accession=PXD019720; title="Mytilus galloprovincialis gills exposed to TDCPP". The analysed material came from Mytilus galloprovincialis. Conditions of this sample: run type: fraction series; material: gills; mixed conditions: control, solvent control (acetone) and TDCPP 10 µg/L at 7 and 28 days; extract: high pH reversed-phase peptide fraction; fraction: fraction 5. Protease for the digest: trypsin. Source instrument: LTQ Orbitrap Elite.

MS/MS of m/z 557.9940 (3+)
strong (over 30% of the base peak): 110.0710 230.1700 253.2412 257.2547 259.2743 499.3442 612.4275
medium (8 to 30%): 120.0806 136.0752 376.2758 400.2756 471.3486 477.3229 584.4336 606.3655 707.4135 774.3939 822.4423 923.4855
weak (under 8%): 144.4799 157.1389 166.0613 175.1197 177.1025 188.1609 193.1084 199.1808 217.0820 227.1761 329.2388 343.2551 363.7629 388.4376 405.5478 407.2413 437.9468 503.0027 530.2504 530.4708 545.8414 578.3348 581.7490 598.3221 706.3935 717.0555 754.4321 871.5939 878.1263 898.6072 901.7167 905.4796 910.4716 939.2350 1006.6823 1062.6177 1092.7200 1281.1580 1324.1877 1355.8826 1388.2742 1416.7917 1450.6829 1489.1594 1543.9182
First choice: [TMT6plex]-IGVLHTDTETK[TMT6plex] [99%]
Modified residues: a TMT 6/10/11-plex tag on the N-terminus and a TMT 6/10/11-plex tag on K11; Formula: C68[13C]8H128N16[15N]2O23; Calculated mass: 1670.9609 Da; Backbone bonds with an ion: 10 of 10; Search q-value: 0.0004; Observed mass: 1670.960 Da
Assignments:
376.2758: y1
477.3229: y2
606.3655: y3
707.4135: y4
822.4423: y5
923.4855: y6
343.2551: b1
400.2756: b2
499.3442: b3
612.4275: b4
905.4796: y6-18
471.3486: a3
584.4336: a4
217.0820: internal TD
407.2413: internal GVLH
110.0710: immonium H
230.1700: cleaved tag